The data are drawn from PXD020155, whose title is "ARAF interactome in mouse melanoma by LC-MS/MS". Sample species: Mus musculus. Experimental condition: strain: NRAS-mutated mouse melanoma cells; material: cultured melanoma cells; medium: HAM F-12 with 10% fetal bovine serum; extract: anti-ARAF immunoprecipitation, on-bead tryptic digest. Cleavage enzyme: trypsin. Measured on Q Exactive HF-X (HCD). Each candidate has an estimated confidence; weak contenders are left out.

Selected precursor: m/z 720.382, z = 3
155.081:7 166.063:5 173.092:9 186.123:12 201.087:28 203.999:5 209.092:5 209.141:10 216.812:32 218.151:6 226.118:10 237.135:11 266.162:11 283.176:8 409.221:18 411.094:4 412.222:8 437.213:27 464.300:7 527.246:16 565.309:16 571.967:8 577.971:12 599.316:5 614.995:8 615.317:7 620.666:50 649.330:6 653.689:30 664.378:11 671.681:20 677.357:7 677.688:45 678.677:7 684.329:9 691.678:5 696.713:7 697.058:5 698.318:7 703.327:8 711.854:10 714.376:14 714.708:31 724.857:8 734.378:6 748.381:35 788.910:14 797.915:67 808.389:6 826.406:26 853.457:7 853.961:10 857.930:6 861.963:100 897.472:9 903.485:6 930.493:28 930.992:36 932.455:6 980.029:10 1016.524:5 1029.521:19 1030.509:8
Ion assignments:
- 748.381: y12^2
- 797.915: y13^2 +V
- 861.963: y14^2 +K
- 930.493: y15^2 +H
- 620.666: y15^3
- 980.029: y16^2 +V
- 653.689: y16^3
- 201.087: b2 +AE
- 437.213: b4 +VH
- 565.309: b5 +K
- 664.378: b6 +V
- 788.910: y13-H2O^2
- 853.457: y14-NH3^2
- 173.092: a2
- 409.221: a4
- 714.376: parent-H2O^3
- 714.708: parent-NH3^3
- 209.141: VH-CO internal
- 237.135: VH internal
- 266.162: HK internal
- 464.300: VHKV internal
- 853.961: y14-NH3^2 isotope
- 930.992: y15^2 isotope
Candidate: AEVHKVPRPENEQLRNDK - 90%
Theoretical neutral mass: 2158.1243 Da | Matched intensity: 59% | Bonds covered: 5 of 17 | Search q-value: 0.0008 | Protein: Protein LSM14 homolog A (Lsm14a, Q8K2F8) | Taxon: Mus musculus